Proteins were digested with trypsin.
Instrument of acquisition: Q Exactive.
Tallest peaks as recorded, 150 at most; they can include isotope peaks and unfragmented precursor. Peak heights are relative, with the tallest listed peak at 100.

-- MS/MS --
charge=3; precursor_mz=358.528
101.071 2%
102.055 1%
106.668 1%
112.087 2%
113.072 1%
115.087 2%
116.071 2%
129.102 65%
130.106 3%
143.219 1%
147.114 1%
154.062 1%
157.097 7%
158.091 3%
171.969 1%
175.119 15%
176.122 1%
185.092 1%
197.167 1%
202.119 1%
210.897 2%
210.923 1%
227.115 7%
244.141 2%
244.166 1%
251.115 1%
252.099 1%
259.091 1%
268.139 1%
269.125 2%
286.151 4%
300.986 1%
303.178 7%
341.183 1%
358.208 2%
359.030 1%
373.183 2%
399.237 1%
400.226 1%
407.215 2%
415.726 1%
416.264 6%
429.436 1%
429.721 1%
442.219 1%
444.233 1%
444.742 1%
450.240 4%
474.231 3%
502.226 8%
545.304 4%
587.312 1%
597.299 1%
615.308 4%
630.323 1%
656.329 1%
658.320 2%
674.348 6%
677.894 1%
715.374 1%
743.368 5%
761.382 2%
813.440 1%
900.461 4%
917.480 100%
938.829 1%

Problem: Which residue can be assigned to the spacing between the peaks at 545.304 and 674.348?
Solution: Gap 129.044: glutamate (E), residue mass 129.043.

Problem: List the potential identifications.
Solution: GVSREEIQR
Reliability: 99%

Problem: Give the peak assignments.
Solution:
m/z 101.071: immonium Q
m/z 102.055: immonium E
m/z 112.087: immonium R-NH3
m/z 129.102: a2
m/z 130.106: a2 13C
m/z 157.097: b2
m/z 158.091: y1-NH3
m/z 175.119: y1
m/z 176.122: y1 13C
m/z 244.141: int. SR
m/z 259.091: int. EE
m/z 286.151: y2-NH3
m/z 303.178: y2
m/z 373.183: int. SRE
m/z 399.237: y3-NH3
m/z 400.226: b4
m/z 407.215: y6-NH3 2+
m/z 415.726: y6 2+
m/z 416.264: y3
m/z 502.226: int. SREE
m/z 545.304: y4
m/z 630.323: a6
m/z 658.320: b6
m/z 674.348: y5
m/z 900.461: y7-NH3
m/z 917.480: y7

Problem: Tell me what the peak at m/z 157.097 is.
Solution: Ion: b2. m/z: 157.097. Corresponds to the first 2 residues (GV), charge 1+.